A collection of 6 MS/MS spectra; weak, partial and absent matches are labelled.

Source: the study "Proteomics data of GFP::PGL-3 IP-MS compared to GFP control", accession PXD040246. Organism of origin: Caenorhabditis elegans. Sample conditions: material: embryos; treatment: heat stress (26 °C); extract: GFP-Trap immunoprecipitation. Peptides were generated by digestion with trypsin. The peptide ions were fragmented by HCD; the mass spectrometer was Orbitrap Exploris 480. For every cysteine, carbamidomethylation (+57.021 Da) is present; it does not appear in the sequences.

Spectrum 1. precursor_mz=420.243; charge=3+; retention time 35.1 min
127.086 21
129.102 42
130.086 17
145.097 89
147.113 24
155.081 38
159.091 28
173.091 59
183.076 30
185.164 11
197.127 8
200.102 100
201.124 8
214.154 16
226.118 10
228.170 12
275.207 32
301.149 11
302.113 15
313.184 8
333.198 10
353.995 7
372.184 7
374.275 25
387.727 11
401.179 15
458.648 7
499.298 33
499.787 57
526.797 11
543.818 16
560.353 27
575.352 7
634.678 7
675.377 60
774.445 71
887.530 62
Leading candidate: ATAQIVDWVKK, probability 0.99
Molecular formula: C58H95N15O16 | Share of listed intensity explained: 86% | From protein: Protein disulfide-isomerase 1 (pdi-1, Q17967) | Stretches of unproven order: A1-T2, A3-Q4
Fragment matches:
- 129.102: y1-H2O
- 130.086: y1-NH3
- 145.097: a2
- 147.113: y1
- 155.081: b2-H2O
- 159.091: imm(W)
- 173.091: b2
- 200.102: int. AQ
- 226.118: b3-H2O
- 228.170: int. VK
- 275.207: y2
- 301.149: int. TAQ
- 302.113: int. DW
- 313.184: int. AQI
- 372.184: b4
- 374.275: y3
- 387.727: y6++
- 401.179: int. VDW
- 499.298: y8-H2O++
- 499.787: y8-NH3++
- 543.818: y9++
- 560.353: y4
- 675.377: y5
- 774.445: y6
- 887.530: y7

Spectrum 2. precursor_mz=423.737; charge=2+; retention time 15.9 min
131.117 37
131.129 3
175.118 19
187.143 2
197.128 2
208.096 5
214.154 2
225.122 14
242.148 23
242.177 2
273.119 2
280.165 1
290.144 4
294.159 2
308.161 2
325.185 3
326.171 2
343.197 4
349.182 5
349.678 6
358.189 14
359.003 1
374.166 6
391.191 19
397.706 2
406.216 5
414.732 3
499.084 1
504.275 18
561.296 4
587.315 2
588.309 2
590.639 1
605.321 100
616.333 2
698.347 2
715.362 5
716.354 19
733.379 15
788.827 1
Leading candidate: LQTITDR, probability 0.99
Molecular formula: C35H63N11O13 | Share of listed intensity explained: 76% | From protein: Proteasome component Ecm29 N-terminal domain-containing protein (ecps-1, Q18983) | Stretches of unproven order: none
Fragment matches:
- 175.118: y1
- 214.154: a2
- 225.122: b2-NH3
- 242.148: b2
- 273.119: y2-NH3
- 290.144: y2
- 294.159: y5-H2O++
- 325.185: b3-H2O
- 326.171: b3-NH3
- 343.197: b3
- 358.189: y6-H2O++
- 374.166: y3-NH3
- 391.191: y3
- 414.732: parent-H2O++
- 504.275: y4
- 587.315: y5-H2O
- 605.321: y5
- 715.362: y6-H2O
- 716.354: y6-NH3
- 733.379: y6

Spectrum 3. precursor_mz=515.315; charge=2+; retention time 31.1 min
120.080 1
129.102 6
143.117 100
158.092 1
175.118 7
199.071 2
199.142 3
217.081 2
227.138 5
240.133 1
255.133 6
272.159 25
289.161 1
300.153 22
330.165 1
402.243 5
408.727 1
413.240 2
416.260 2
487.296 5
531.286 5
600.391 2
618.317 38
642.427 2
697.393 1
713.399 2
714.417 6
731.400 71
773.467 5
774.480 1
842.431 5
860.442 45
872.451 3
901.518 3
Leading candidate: KQMAILLGR, probability 0.90
Molecular formula: C45H84N14O11S | Share of listed intensity explained: 5% | From protein: 26S proteasome non-ATPase regulatory subunit 2 (rpn-1, Q9GZH5) | Stretches of unproven order: A4-G8
Fragment matches:
- 158.092: y1-NH3
- 175.118: y1
- 240.133: b2-NH3
- 642.427: y6
- 773.467: y7
- 901.518: y8

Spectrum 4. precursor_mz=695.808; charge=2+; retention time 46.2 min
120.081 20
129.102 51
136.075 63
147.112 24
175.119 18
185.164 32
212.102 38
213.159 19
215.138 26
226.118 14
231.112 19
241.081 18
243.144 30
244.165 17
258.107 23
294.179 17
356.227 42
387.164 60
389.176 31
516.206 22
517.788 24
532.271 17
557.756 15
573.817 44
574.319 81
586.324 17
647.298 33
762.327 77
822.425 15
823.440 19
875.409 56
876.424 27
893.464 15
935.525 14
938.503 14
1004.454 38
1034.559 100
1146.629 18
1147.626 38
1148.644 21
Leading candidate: [Gln->pyro-Glu]-QFQELDDEVER, probability 0.99
Molecular formula: C59H87N15O24 | Share of listed intensity explained: 30% | From protein: Transcription termination factor 2 (CELE_F54E12.2, G5EEW5) | Stretches of unproven order: Q1-Q3, E8-E10
Fragment matches:
- 120.081: imm(F)
- 175.119: y1
- 231.112: a2
- 387.164: b3
- 516.206: b4
- 532.271: y4
- 557.756: y9-H2O++
- 647.298: y5
- 762.327: y6
- 875.409: y7
- 1004.454: y8

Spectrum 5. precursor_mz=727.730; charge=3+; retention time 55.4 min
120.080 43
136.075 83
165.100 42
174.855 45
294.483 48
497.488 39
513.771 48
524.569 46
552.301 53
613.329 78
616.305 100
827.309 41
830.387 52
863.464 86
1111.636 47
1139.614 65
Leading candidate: NGRPLPVEYLLVDVPAGM[Oxidation]PK, probability 0.60; something unlisted, probability 0.40
Fragment matches:
- 136.075: imm(Y)
- 513.771: b9++
- 616.305: y6
- 863.464: b8
- 1139.614: b10

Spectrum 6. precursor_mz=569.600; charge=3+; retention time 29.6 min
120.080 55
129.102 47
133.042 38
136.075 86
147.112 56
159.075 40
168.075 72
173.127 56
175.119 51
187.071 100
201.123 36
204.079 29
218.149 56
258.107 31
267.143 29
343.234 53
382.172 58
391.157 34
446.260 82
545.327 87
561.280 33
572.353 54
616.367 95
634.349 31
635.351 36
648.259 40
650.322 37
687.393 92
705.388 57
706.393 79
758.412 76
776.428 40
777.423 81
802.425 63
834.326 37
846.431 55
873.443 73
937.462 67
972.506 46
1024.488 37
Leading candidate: FENAGEADADAAVVEAK, probability 0.99
Molecular formula: C72H111N19O29 | Share of listed intensity explained: 36% | From protein: LIM zinc-binding domain-containing protein (tag-273, A0A061AD47) | Stretches of unproven order: F1-N3, A4-E6, A7-D8, V14-E15
Fragment matches:
- 120.080: imm(F)
- 129.102: y1-H2O
- 147.112: y1
- 201.123: y2-NH3
- 218.149: y2
- 258.107: int. AGE
- 391.157: b3
- 446.260: y4
- 545.327: y5
- 616.367: y6
- 648.259: b6
- 687.393: y7
- 802.425: y8
- 834.326: b8